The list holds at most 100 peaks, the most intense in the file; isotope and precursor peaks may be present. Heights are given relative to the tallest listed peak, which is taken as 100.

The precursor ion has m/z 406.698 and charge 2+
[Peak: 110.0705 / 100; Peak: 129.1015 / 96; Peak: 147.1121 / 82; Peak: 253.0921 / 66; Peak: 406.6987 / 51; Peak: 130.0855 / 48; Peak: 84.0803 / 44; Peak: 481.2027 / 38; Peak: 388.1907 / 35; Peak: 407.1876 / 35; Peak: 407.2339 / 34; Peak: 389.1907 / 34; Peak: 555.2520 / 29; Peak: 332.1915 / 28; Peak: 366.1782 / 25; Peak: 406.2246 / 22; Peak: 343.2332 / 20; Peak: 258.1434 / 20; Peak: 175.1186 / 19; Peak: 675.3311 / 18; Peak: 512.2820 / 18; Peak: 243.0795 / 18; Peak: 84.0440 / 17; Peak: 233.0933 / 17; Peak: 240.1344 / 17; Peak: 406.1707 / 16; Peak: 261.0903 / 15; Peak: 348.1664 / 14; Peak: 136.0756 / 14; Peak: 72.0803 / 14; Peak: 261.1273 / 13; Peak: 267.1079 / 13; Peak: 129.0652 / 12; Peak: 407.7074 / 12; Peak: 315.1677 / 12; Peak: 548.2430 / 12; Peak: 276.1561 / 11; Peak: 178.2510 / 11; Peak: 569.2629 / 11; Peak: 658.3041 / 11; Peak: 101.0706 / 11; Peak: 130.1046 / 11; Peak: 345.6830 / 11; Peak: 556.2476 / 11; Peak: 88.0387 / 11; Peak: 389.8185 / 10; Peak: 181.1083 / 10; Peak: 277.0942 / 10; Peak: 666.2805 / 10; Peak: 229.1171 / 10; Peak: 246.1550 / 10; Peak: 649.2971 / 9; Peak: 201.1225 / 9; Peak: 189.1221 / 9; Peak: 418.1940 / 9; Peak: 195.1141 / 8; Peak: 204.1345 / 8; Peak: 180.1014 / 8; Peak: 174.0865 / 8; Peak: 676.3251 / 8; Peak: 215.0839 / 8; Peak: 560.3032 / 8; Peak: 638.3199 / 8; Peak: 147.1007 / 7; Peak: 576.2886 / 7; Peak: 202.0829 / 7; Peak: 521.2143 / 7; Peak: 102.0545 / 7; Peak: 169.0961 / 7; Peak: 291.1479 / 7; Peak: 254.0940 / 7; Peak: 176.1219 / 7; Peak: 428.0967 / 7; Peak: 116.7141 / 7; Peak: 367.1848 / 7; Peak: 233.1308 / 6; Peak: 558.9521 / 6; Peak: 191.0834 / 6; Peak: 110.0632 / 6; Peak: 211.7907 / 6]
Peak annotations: [(147.1121, "y1 +K"), (332.1915, "y3 +GQ"), (560.3032, "y5 +ID"), (675.3311, "y6 +D"), (253.0921, "b2 +HD"), (366.1782, "b3 +I"), (481.2027, "b4 +D"), (666.2805, "b6 +GQ"), (129.1015, "y1-H2O"), (130.0855, "y1-NH3"), (258.1434, "y2-NH3"), (315.1677, "y3-NH3"), (658.3041, "y6-NH3"), (348.1664, "b3-H2O"), (406.6987, "prec^2"), (84.0440, "imm Q-NH3"), (84.0803, "imm K-NH3"), (88.0387, "imm D"), (101.0706, "imm Q"), (110.0705, "imm H"), (130.1046, "y1-H2O isotope"), (254.0940, "b2 isotope"), (367.1848, "b3 isotope")]
Assignment: HDIDGQK
Match confidence: 98%
Modified residues: none
Chemical formula: C33H53N11O13
Monoisotopic mass: 811.3824 Da
Cleavages seen: 5 of 6
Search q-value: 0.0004
Precursor neutral mass: 811.381 Da
Order taken from the database: G5-Q6

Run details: Conditions of this sample: organism: Saccharomyces cerevisiae. The enzyme used for digestion was trypsin. The experiment used HCD for fragmentation.